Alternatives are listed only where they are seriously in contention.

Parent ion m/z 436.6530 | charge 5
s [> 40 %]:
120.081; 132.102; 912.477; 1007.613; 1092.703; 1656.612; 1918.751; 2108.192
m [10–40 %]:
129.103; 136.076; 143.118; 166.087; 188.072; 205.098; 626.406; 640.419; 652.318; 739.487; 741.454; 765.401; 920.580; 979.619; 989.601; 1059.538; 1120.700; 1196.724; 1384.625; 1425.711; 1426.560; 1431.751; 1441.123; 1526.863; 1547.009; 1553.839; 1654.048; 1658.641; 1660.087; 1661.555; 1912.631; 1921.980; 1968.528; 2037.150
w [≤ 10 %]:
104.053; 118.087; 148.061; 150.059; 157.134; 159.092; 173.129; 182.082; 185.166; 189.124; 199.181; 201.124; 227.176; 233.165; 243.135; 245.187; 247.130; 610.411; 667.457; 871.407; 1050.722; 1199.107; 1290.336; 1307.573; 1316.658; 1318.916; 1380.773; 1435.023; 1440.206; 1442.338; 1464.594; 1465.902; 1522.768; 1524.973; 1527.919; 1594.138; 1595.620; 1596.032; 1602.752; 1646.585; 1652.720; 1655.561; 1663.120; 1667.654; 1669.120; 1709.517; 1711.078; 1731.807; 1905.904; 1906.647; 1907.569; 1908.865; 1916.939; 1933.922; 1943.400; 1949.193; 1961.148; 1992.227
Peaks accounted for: 148.061 -> y1 +E, 652.318 -> y5, 765.401 -> y6 +L, 912.477 -> y7 +F, 1059.538 -> y8 +F, 2037.150 -> y17, 2108.192 -> y18 +A, 920.580 -> b9, 1007.613 -> b10 +S, 1120.700 -> b11 +L, 1527.919 -> b14 +FFL, 989.601 -> b10-H2O, 979.619 -> a10, 1092.703 -> a11, 120.081 -> immonium F
Peptide candidates: {"AAVRLRPVGSLFFLNRPHE": "very strong, 99%"}
Mods: none | Theoretical neutral mass: 2178.2174 Da | Precursor error: +5.1 ppm | Backbone bonds with an ion: 9 of 18 | Source protein: Neuropeptide-Like Protein (nlp-15, G5EGN6) | Measured neutral mass: 2178.229 Da | Residues whose order the peaks leave open: V3-G9, N15-H18

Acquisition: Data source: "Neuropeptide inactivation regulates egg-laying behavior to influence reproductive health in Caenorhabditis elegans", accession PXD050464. The sample was prepared from Caenorhabditis elegans. The study uses mass spectrometry-based peptidomics of whole C. elegans to screen for neuropeptidases and profile their in vivo specificity against endogenous neuropeptides. NEP-2, a neprilysin ortholog, was identified as regulating specific neuropeptides, including those of the egg-laying circuit. The sample: material: whole worms (adult hermaphrodites); time: day 2 adult; extract: acidified methanol, hexane delipidated, size-exclusion >700 Da, C18 desalted (endogenous peptides). The peptides under study were measured in the absence of a protease digestion step. Spectra were acquired on Q Exactive.